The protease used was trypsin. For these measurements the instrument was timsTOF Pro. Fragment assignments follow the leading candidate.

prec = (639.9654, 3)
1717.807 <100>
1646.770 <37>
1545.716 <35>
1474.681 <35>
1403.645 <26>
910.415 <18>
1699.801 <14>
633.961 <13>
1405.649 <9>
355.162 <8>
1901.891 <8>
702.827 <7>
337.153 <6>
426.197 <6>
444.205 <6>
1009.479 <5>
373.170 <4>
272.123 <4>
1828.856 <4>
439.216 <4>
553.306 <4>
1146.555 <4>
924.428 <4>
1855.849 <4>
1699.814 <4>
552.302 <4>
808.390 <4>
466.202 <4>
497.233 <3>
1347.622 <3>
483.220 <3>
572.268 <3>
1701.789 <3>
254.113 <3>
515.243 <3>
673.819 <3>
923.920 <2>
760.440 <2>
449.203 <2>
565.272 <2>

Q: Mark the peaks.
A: b3-H2O = 254.113 | b3 = 272.123 | b4-H2O = 355.162 | b4 = 373.170 | b5-H2O = 426.197 | y3 = 439.216 | b5 = 444.205 | b6-H2O = 497.233 | b6 = 515.243 | y4 = 552.302 | y10-NH3^2+ = 565.272 | b7 = 572.268 | prec-H2O^3+ = 633.961 | y12^2+ = 673.819 | y8 = 910.415 | y18^2+ = 923.920 | y18^2+ isotope = 924.428 | y9 = 1009.479 | y10 = 1146.555 | y13 = 1403.645 | y14 = 1474.681 | y15 = 1545.716 | y16 = 1646.770 | y17-H2O = 1699.801 | y17 = 1717.807 | y18-H2O = 1828.856

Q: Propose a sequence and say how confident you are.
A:
#1 AEATAAGAEHVGADDLYEK (99%)

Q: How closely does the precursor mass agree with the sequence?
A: We calculate m/z 639.9657, so the error is -0.4 ppm.

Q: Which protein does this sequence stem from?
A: Large ribosomal subunit protein uL1 (rplA, B8H0P3), residues 83 to 101.

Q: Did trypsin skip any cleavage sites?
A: Zero.

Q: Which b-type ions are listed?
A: b3, b4, b5, b6 and b7.